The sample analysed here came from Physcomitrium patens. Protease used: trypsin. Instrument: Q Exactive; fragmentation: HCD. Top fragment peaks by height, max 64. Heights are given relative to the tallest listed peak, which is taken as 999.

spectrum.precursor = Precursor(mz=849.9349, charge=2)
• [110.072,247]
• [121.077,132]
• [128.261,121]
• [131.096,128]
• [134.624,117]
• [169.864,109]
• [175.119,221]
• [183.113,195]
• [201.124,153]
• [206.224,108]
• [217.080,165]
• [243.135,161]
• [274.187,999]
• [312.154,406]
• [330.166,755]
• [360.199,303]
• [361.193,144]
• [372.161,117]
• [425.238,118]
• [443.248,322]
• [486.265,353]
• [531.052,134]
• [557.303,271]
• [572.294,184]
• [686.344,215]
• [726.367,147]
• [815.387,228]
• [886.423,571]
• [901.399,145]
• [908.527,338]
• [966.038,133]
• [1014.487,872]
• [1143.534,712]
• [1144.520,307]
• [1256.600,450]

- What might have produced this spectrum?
  - ISELLEGAAEEAPDVR, probability 99%

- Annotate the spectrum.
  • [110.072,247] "?"
• [121.077,132] "?"
• [128.261,121] "?"
• [131.096,128] "?"
• [134.624,117] "?"
• [169.864,109] "?"
• [175.119,221] "y1"
• [183.113,195] "b2-H2O"
• [201.124,153] "b2"
• [206.224,108] "?"
• [217.080,165] "int(SE)"
• [243.135,161] "int(EL)"
• [274.187,999] "y2"
• [312.154,406] "b3-H2O"
• [330.166,755] "b3"
• [360.199,303] "?"
• [361.193,144] "?"
• [372.161,117] "?"
• [425.238,118] "b4-H2O"
• [443.248,322] "b4"
• [486.265,353] "y4"
• [531.052,134] "?"
• [557.303,271] "y5"
• [572.294,184] "?"
• [686.344,215] "y6"
• [726.367,147] "?"
• [815.387,228] "y7"
• [886.423,571] "y8"
• [901.399,145] "?"
• [908.527,338] "?"
• [966.038,133] "?"
• [1014.487,872] "y10"
• [1143.534,712] "y11"
• [1144.520,307] "?"
• [1256.600,450] "y12"

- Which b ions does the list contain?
  b2, b3 and b4.

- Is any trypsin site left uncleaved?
  The peptide contains none.